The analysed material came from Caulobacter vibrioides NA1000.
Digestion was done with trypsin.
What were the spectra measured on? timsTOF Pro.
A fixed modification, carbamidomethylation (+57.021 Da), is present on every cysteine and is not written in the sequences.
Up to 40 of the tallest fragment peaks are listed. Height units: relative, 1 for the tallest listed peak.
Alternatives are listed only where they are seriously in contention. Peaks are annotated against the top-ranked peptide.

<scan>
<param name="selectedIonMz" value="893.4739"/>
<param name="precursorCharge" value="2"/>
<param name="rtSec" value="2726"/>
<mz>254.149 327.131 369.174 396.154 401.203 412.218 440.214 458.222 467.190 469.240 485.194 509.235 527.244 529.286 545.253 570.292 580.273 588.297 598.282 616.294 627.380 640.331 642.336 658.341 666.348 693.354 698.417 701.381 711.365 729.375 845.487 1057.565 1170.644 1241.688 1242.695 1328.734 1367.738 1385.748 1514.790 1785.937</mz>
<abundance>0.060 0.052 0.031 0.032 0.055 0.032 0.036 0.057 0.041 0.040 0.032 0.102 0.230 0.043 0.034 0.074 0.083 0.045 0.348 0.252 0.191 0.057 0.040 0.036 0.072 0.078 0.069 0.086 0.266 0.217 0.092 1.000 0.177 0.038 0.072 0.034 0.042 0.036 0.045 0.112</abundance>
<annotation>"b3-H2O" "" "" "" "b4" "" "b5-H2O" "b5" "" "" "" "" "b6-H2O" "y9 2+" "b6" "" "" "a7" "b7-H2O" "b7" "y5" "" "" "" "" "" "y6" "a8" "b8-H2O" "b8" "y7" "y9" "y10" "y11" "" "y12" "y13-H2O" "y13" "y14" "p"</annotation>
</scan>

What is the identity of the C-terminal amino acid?
It is arginine (R).

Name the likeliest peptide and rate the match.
{"ASIEGSALPDFAPLLER": "secure"}